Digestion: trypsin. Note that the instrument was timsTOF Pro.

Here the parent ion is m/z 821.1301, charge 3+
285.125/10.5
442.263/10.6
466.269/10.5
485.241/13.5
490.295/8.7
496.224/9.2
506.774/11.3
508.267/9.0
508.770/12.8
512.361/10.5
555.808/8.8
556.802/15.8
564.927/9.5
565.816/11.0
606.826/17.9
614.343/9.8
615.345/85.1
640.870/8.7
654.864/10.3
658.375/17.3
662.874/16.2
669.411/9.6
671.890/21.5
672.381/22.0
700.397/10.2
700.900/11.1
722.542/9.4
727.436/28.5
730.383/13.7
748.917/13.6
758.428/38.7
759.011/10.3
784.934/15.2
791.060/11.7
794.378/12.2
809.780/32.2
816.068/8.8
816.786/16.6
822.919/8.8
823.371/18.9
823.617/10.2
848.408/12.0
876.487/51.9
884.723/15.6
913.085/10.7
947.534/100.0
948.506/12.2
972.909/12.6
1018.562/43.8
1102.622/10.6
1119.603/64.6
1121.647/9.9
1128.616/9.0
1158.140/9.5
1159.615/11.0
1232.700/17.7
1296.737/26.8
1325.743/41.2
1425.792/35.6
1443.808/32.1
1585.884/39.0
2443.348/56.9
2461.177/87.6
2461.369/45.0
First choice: KDKEILSQSVTLTAANNFQILK
Match confidence: 0.90
PTMs: none | Calculated mass: 2460.3588 Da | Cleavages seen: 9 of 21 | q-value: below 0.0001 | Observed mass: 2460.368 Da
What each peak is: {"876.487": "y7", "947.534": "y8", "1018.562": "y9", "1119.603": "y10", "1232.700": "y11", "614.343": "b5", "727.436": "b6", "1128.616": "b10", "615.345": "b11(2+)", "671.890": "b12(2+)", "1443.808": "b13", "1585.884": "b15", "1158.140": "b21(2+)", "658.375": "y12-H2O(2+)", "506.774": "b9-NH3(2+)", "555.808": "b10-H2O(2+)", "606.826": "b11-NH3(2+)", "1325.743": "b12-NH3", "662.874": "b12-H2O(2+)", "1425.792": "b13-H2O", "748.917": "b14-H2O(2+)", "784.934": "b15-NH3(2+)", "2461.369": "precursor", "442.263": "internal ILSQ"}